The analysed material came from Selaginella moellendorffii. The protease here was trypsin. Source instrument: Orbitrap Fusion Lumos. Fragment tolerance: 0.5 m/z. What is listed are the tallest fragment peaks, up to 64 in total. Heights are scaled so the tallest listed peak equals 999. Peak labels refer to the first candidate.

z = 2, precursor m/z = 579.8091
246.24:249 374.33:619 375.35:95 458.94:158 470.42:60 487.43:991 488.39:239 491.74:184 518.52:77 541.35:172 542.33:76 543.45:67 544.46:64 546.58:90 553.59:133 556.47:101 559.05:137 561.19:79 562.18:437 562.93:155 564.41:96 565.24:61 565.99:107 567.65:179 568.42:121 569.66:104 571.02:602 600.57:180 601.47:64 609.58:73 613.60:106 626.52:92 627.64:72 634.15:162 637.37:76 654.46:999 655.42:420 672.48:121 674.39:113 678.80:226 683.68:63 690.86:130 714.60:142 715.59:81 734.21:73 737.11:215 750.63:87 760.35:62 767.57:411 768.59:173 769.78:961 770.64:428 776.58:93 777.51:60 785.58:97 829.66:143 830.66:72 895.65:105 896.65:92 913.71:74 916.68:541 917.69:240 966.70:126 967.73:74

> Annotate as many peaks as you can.
* 246.24 = y_2
* 374.33 = y_3
* 375.35 = y_3 iso1
* 458.94 = y_8 2+
* 470.42 = y_4-NH3
* 487.43 = y_4
* 488.39 = y_4 iso1
* 541.35 = b_5-H2O
* 571.02 = precursor-H2O 2+
* 600.57 = y_5
* 601.47 = y_5 iso1
* 654.46 = b_6-H2O
* 655.42 = b_6-H2O iso1
* 672.48 = b_6
* 714.60 = y_6
* 715.59 = y_6 iso1
* 767.57 = b_7-H2O
* 768.59 = b_7-H2O iso1
* 785.58 = b_7
* 829.66 = y_7
* 830.66 = y_7 iso1
* 895.65 = b_8-H2O
* 913.71 = b_8
* 916.68 = y_8
* 917.69 = y_8 iso1
* 966.70 = b_9-H2O

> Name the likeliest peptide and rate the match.
ELSDNILQAR
Conf.: almost certain, 99%
Next best: none